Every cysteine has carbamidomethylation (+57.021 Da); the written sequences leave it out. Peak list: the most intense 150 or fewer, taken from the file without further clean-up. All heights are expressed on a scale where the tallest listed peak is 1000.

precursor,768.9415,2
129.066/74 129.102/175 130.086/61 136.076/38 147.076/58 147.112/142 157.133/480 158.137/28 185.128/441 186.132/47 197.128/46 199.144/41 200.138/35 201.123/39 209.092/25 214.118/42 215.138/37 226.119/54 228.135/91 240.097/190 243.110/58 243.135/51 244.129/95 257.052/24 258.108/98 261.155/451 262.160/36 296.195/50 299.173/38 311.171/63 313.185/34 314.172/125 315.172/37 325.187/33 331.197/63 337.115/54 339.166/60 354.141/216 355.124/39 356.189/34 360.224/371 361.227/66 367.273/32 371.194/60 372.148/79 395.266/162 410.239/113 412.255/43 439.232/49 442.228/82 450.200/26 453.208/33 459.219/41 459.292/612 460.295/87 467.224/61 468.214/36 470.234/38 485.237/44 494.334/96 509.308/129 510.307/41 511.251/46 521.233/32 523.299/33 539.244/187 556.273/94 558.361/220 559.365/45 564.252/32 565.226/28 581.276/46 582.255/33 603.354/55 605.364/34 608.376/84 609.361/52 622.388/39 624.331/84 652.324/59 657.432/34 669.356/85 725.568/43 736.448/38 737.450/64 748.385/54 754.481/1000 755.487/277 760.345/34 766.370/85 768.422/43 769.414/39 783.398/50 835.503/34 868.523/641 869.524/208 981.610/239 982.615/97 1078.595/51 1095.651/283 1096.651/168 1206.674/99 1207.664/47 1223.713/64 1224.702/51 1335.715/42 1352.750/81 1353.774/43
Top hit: ALEQNLNPVVVVNK (very strong, 99%)
Modifications: none | Calculated monoisotopic mass: 1535.8671 Da | Mass error: +0.8 ppm | Bonds covered: 12 of 13 | Neutral mass: 1535.868 Da
Peak annotations:
m/z 129.102: y1-H2O
m/z 130.086: y1-NH3
m/z 147.112: y1
m/z 157.133: a2
m/z 158.137: a2 isotope
m/z 185.128: b2
m/z 186.132: b2 isotope
m/z 197.128: PV internal
m/z 199.144: VV internal
m/z 200.138: NL-CO internal
m/z 214.118: VN internal
m/z 215.138: LE-CO internal
m/z 228.135: NL internal
m/z 240.097: EQ-H2O internal
m/z 243.110: QN internal
m/z 243.135: LE internal
m/z 244.129: y2-NH3
m/z 258.108: EQ internal
m/z 261.155: y2
m/z 262.160: y2 isotope
m/z 296.195: PVV internal
m/z 311.171: NPV internal
m/z 313.185: VVN internal
m/z 314.172: b3
m/z 315.172: b3 isotope
m/z 325.187: LNP internal
m/z 354.141: EQN-H2O internal
m/z 356.189: QNL internal
m/z 360.224: y3
m/z 361.227: y3 isotope
m/z 371.194: LEQ internal
m/z 372.148: EQN internal
m/z 395.266: PVVV internal
m/z 410.239: NPVV internal
m/z 412.255: VVVN internal
m/z 439.232: NLNP internal
m/z 442.228: b4
m/z 459.292: y4
m/z 460.295: y4 isotope
m/z 470.234: QNLN internal
m/z 485.237: LEQN internal
m/z 494.334: PVVVV internal
m/z 539.244: b5-NH3
m/z 556.273: b5
m/z 558.361: y5
m/z 559.365: y5 isotope
m/z 608.376: PVVVVN internal
m/z 652.324: b6-NH3
m/z 657.432: y6
m/z 669.356: b6
m/z 737.450: y7-NH3
m/z 754.481: y7
m/z 755.487: y7 isotope
m/z 766.370: b7-NH3
m/z 783.398: b7
m/z 868.523: y8
m/z 869.524: y8 isotope
m/z 981.610: y9
m/z 982.615: y9 isotope
m/z 1078.595: b10
m/z 1095.651: y10
m/z 1096.651: y10 isotope
m/z 1206.674: y11-NH3
m/z 1223.713: y11
m/z 1335.715: y12-NH3
m/z 1352.750: y12

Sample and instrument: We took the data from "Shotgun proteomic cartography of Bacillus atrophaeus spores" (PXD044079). Sample species: Bacillus atrophaeus ATCC 9372. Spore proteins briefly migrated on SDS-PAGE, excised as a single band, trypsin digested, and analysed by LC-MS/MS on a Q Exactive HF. Digestion of the proteins employed trypsin. Mass spectrometer: Q Exactive HF.